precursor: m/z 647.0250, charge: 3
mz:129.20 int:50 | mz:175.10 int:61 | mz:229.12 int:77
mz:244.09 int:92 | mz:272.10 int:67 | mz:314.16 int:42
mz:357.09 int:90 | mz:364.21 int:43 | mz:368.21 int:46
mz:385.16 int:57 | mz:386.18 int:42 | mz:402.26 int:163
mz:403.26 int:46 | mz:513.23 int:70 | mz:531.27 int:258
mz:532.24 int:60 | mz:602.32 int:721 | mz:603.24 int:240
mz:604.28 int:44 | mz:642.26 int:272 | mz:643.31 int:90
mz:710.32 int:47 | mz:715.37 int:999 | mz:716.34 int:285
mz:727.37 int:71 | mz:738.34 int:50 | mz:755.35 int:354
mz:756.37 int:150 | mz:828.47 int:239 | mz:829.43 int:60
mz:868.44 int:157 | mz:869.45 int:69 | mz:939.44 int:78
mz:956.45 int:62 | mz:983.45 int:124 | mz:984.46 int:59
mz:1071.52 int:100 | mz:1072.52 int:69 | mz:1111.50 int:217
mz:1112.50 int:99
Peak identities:
m/z 129.20: b2(2+)
m/z 175.10: y1
m/z 229.12: a2
m/z 272.10: y2-NH3
m/z 314.16: b3
m/z 357.09: a4
m/z 368.21: b4-NH3
m/z 402.26: y3
m/z 403.26: y3 iso1
m/z 531.27: y4
m/z 532.24: y4 iso1
m/z 602.32: y5
m/z 603.24: y5 iso1
m/z 642.26: b6
m/z 643.31: b6 iso1
m/z 715.37: y6
m/z 716.34: y6 iso1
m/z 727.37: a7
m/z 738.34: b7-NH3
m/z 755.35: b7
m/z 756.37: b7 iso1
m/z 828.47: y7
m/z 829.43: y7 iso1
m/z 868.44: b8
m/z 869.45: b8 iso1
m/z 939.44: y8-NH3
m/z 956.45: y8
m/z 983.45: b9
m/z 984.46: b9 iso1
m/z 1071.52: y9
m/z 1072.52: y9 iso1
m/z 1111.50: b10
m/z 1112.50: b10 iso1
Possible peptides:
  KQGAQEILDQILAEINR (almost certain, 99%)
PTMs: none | Chemical formula: C83H143N25O28 | Calculated monoisotopic mass: 1938.0534 Da | Bonds covered: 12 of 16 | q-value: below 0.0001 | Species: Trichodesmium erythraeum | Observed mass: 1938.053 Da | Order not shown by the fragments: K1-Q2, A4-E6, I15-N16

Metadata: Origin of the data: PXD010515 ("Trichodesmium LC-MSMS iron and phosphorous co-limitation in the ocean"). Origin (species): Trichodesmium erythraeum IMS101. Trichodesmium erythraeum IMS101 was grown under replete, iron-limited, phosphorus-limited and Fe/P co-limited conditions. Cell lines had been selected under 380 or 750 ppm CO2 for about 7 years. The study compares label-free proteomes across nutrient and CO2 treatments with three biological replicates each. Experimental condition: strain: IMS101. Proteins were subjected to digestion with trypsin. Acquisition instrument: Orbitrap Fusion. Fragment m/z values are accurate only to about 0.5.